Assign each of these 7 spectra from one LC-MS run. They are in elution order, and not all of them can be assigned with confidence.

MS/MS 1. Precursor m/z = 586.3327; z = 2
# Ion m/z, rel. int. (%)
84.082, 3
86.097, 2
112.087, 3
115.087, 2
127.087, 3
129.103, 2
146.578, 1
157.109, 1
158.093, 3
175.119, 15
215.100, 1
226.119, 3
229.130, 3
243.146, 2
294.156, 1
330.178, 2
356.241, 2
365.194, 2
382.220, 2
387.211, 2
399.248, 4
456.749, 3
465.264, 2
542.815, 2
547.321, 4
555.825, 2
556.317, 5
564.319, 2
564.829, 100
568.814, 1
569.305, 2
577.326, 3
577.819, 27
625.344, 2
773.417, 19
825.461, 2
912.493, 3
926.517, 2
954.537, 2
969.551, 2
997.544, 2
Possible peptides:
  AK[Carbamyl]RPESLTAR	likely, 75%
  [Carbamyl]-AKRPESLTAR	unlikely, 15%
The fragments leave the site open.
Peaks accounted for, taking the likeliest candidate:
mz,ion
86.10,Imm-L/I
112.09,Imm-R-NH3
157.11,y_1-H2O+
158.09,y_1-NH3+
175.12,y_1+
226.12,b_2-NH3+
229.13,y_2-NH3+
243.15,b_2+
330.18,y_3-NH3+
382.22,b_3-NH3+
387.21,y_7++
399.25,b_3+
456.75,y_8-NH3++
465.26,y_8++
547.32,y_5+
577.33,precursor-H2O++
577.82,precursor-NH3++
625.34,b_5+
773.42,y_7+
825.46,b_7+
912.49,y_8-NH3+
926.52,b_8+
969.55,a_9+
997.54,b_9+

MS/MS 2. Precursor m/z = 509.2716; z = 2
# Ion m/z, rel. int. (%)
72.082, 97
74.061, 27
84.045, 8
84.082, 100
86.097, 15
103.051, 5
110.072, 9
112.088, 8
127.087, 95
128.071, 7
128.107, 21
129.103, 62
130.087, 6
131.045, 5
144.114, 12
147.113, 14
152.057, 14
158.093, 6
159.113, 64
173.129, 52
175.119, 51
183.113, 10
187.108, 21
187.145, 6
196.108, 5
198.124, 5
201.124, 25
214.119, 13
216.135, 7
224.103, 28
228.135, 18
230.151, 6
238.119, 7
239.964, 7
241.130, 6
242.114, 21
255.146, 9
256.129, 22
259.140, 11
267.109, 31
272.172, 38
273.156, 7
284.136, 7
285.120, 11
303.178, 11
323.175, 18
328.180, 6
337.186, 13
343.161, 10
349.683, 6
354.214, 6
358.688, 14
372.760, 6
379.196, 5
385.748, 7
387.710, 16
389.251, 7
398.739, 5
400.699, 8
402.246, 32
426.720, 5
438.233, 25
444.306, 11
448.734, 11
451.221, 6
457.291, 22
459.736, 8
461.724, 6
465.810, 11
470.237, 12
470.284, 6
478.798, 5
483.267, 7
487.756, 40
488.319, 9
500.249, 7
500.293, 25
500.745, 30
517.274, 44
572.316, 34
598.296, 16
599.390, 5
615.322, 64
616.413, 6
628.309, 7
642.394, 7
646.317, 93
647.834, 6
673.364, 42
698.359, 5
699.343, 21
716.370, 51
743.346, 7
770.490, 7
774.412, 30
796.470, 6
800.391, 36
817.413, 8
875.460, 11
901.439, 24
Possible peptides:
  [Carbamyl]-VTKEDVQR	possible, 45%
  VTK[Carbamyl]EDVQR	possible, 40%
The fragments leave the site open.
Peaks accounted for, taking the likeliest candidate:
mz,ion
72.08,Imm-V
74.06,Imm-T
84.05,Imm-E-H2O
84.08,Imm-K-NH3
112.09,Imm-R-NH3
158.09,y_1-NH3+
175.12,y_1+
216.14,a_2+
259.14,y_4++
303.18,y_2+
343.16,internal DVQ
354.21,b_3-H2O+
379.20,y_6-NH3++
387.71,y_6++
402.25,y_3+
438.23,y_7++
500.25,y_4-NH3+
517.27,y_4+
628.31,y_5-H2O+
646.32,y_5+
774.41,y_6+
875.46,y_7+

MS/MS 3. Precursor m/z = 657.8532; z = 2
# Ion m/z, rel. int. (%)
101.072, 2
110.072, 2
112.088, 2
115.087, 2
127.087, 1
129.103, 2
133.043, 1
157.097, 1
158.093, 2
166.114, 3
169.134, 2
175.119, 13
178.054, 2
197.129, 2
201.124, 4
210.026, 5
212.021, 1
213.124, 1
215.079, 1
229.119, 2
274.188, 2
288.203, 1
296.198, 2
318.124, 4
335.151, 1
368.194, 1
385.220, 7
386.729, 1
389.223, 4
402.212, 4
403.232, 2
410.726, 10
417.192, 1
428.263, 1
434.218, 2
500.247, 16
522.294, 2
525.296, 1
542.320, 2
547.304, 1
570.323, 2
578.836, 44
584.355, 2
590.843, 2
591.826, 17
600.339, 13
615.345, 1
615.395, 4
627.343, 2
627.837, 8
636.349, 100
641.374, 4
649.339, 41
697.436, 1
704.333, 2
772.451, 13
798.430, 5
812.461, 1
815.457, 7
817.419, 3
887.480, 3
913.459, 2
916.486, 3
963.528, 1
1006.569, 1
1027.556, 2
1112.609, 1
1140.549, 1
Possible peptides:
  DLRDPK[Carbamyl]IVC[Carbamidomethyl]R	probable, 90%
Monoisotopic mass: 1313.6874 Da | Precursor mass error: +3.4 ppm | Intensity explained: 35% | Backbone bonds with an ion: 8 of 9
Peaks accounted for:
mz,ion
112.09,Imm-R-NH3
133.04,Imm-C(cam)
158.09,y_1-NH3+
175.12,y_1+
201.12,a_2+
229.12,b_2+
318.12,y_2-NH3+
335.15,y_2+
368.19,b_3-NH3+
385.22,b_3+
417.19,y_3-NH3+
434.22,y_3+
500.25,b_4+
547.30,y_4+
591.83,y_9-NH3++
600.34,y_9++
649.34,precursor-NH3++
798.43,y_6-NH3+
815.46,y_6+
913.46,y_7-NH3+
963.53,b_8-NH3+

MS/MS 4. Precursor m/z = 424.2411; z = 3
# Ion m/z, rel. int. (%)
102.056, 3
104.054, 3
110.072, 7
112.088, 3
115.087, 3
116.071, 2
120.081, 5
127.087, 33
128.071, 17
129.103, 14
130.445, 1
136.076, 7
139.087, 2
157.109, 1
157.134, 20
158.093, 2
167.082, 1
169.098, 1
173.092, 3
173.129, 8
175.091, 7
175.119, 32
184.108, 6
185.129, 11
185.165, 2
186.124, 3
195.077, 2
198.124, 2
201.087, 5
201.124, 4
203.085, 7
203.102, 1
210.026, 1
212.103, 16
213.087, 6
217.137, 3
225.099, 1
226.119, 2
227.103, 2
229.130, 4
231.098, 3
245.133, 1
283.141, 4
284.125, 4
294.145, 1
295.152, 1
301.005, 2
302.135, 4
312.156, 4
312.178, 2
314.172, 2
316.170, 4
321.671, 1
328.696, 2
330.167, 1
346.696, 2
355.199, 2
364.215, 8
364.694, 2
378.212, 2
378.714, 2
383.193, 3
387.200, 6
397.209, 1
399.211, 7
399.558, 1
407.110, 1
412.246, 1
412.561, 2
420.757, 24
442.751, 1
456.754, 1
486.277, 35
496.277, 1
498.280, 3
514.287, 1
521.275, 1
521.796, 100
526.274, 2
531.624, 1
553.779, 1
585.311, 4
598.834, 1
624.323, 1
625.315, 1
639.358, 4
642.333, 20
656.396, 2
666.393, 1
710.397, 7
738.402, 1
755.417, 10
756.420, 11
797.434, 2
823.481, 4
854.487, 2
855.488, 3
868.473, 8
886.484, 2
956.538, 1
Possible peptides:
  LAETVLGSVSHR picked at isotope +2	confident, 99%
Monoisotopic mass: 1267.6884 Da | Intensity explained: 28% | Backbone bonds with an ion: 10 of 11
Peaks accounted for:
mz,ion
102.06,Imm-E
110.07,Imm-H
112.09,Imm-R-NH3
157.11,y_1-H2O+
157.13,a_2+
158.09,y_1-NH3+
175.12,y_1+
185.13,b_2+
284.13,internal AET-H2O
295.15,y_2-NH3+
302.14,internal AET
312.16,internal ETV-H2O
312.18,y_2+
314.17,b_3+
321.67,y_6++
330.17,internal ETV
378.21,y_7++
378.71,y_7++ 13C
397.21,b_4-H2O+
399.21,y_3+
496.28,b_5-H2O+
498.28,y_4+
514.29,b_5+
585.31,y_5+
624.32,y_6-H2O+
642.33,y_6+
755.42,y_7+
756.42,y_7+ 13C
854.49,y_8+
855.49,y_8+ 13C

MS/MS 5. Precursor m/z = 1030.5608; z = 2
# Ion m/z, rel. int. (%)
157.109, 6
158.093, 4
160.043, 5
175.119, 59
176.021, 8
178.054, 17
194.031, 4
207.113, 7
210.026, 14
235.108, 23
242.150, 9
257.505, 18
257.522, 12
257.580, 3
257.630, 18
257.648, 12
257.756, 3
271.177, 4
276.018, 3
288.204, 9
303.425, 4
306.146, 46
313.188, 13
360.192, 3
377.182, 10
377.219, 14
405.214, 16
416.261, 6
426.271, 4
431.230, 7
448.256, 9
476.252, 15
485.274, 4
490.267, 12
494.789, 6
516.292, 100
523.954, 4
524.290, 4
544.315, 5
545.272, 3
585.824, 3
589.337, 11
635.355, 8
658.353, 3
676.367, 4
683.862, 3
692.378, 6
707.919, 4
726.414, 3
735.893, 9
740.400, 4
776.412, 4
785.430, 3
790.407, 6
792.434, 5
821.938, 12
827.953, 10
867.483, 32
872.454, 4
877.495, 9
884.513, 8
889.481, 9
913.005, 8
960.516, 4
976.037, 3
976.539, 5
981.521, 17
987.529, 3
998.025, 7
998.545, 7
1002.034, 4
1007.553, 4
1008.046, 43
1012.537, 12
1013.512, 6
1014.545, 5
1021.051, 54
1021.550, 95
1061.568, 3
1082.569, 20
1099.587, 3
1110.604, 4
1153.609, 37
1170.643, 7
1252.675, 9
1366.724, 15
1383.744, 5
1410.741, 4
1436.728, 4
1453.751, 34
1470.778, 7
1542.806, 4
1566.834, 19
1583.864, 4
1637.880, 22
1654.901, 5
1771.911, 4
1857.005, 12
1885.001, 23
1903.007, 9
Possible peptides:
  YAAVALSNVATNPNRTQLR picked at isotope +1	confident, 99%
Monoisotopic mass: 2058.0970 Da | Intensity explained: 65% | Backbone bonds with an ion: 15 of 18
Peaks accounted for:
mz,ion
157.11,y_1-H2O+
158.09,y_1-NH3+
175.12,y_1+
207.11,a_2+
235.11,b_2+
242.15,internal QL
271.18,y_2-NH3+
288.20,y_2+
306.15,b_3+
313.19,internal AAVA
377.22,a_4+
405.21,b_4+
416.26,y_3+
448.26,a_5+
476.25,b_5+
585.82,y_10++
589.34,b_6+
635.36,y_11++
658.35,b_7-H2O+
676.37,b_7+
683.86,y_12-NH3++
692.38,y_12++
735.89,y_13++
790.41,b_8+
792.43,y_14++
827.95,y_15++
867.48,y_7-NH3+
872.45,b_9-NH3+
877.50,y_16++
884.51,y_7+
889.48,b_9+
913.01,y_17++
960.52,b_10+
981.52,y_8-NH3+
998.55,y_8+
1021.05,precursor-H2O++
1021.55,precursor-NH3++
1061.57,b_11+
1082.57,y_9-NH3+
1153.61,y_10-NH3+
1170.64,y_10+
1252.68,y_11-NH3+
1366.72,y_12-NH3+
1383.74,y_12+
1453.75,y_13-NH3+
1470.78,y_13+
1542.81,b_15+
1566.83,y_14-NH3+
1583.86,y_14+
1637.88,y_15-NH3+
1654.90,y_15+
1771.91,b_17+
1857.01,a_18+
1885.00,b_18+

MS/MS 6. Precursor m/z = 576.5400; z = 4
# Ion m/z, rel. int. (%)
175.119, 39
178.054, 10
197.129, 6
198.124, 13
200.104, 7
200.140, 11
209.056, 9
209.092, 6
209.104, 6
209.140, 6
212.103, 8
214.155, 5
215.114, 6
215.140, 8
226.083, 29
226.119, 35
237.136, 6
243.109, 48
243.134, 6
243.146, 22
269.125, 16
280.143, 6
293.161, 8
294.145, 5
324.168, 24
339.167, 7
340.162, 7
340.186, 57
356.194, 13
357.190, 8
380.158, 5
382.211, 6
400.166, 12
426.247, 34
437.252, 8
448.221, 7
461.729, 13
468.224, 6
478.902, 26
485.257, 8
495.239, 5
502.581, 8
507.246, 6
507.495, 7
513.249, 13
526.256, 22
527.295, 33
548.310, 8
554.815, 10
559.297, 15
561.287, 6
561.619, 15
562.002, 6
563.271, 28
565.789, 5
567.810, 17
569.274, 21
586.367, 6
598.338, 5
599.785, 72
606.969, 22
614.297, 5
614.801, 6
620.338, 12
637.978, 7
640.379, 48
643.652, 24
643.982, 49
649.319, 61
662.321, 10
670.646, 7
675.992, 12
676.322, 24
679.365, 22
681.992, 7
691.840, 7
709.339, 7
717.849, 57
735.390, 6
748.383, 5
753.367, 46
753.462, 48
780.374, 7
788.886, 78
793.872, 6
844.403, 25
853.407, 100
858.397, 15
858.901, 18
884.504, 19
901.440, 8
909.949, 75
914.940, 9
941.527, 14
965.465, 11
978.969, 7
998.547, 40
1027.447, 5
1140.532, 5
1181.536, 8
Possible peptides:
  AK[Carbamyl]NQLEAAHVFEQDSNFRR	likely, 75%
  [Carbamyl]-AKNQLEAAHVFEQDSNFRR	unlikely, 15%
The fragments leave the site open.
Peaks accounted for, taking the likeliest candidate:
mz,ion
175.12,y_1+
209.10,internal AH
209.14,internal HV-CO
215.11,internal NQ-CO
215.14,internal LE-CO
226.12,b_2-NH3+
237.14,internal HV
243.11,internal NQ
243.13,internal LE
243.15,b_2+
280.14,internal AAH
340.16,b_3-NH3+
340.19,y_5++
356.19,internal NQL
357.19,b_3+
461.73,y_7++
468.22,b_4-NH3+
478.90,y_11+++
495.24,b_9-NH3++
502.58,y_12+++
513.25,internal HVFE
526.26,y_8++
527.30,internal K[Carbamyl]NQL
569.27,y_14+++
598.34,b_5+
599.79,y_9++
606.97,y_15+++
649.32,y_10++
679.37,y_5+
709.34,y_11-NH3++
717.85,y_11++
753.37,y_12++
780.37,y_13-NH3++
788.89,y_13++
844.40,y_14-H2O++
853.41,y_14++
901.44,y_15-NH3++
909.95,y_15++
965.47,y_16-NH3++
1181.54,y_9-NH3+

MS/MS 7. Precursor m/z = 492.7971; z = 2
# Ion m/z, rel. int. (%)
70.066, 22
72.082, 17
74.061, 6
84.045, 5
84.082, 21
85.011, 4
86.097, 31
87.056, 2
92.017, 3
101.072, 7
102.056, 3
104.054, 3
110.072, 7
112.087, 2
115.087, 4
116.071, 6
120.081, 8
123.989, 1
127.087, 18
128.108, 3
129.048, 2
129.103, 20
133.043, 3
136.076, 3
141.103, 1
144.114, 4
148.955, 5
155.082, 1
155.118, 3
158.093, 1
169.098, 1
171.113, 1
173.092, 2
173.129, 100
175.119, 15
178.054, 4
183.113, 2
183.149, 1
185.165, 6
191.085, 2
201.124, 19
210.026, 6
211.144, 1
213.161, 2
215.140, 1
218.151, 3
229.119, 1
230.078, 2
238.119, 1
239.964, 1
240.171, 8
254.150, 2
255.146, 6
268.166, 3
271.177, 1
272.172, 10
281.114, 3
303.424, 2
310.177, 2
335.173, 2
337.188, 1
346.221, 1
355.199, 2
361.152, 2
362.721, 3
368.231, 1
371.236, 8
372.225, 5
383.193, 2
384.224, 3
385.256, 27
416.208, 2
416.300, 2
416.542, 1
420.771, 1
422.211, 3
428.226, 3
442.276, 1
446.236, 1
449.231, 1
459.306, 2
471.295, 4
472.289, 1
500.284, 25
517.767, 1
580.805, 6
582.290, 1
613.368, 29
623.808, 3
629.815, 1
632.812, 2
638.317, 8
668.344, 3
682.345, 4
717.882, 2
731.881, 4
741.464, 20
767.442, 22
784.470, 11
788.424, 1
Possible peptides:
  TVK[Carbamyl]LDLPR	probable, 85%
  anything else	unlikely, 15%
Monoisotopic mass: 983.5764 Da | Precursor mass error: +3.3 ppm | Intensity explained: 56% | Backbone bonds with an ion: 7 of 7
Peaks accounted for:
mz,ion
70.07,Imm-P
72.08,Imm-V
74.06,a_1+
86.10,Imm-L/I
112.09,Imm-R-NH3
158.09,y_1-NH3+
173.13,a_2+
175.12,y_1+
183.11,b_2-H2O+
183.15,internal LP-CO
201.12,b_2+
211.14,internal LP
229.12,internal LD
255.15,y_2-NH3+
271.18,internal VK[Carbamyl]
272.17,y_2+
355.20,b_3-NH3+
368.23,y_3-NH3+
372.23,b_3+
384.22,y_6-NH3++
385.26,y_3+
442.28,y_7++
500.28,y_4+
613.37,y_5+
767.44,y_6-NH3+
784.47,y_6+

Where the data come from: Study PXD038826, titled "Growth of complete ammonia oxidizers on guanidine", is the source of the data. The sample originates from Candidatus Nitrospira inopinata. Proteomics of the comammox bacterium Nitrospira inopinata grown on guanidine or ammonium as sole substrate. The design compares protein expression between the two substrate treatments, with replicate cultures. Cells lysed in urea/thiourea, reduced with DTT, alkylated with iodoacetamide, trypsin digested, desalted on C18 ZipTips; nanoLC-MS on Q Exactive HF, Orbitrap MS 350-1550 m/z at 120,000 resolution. The proteins had been digested by trypsin. Fragment spectra were generated by HCD and measured on Q Exactive HF.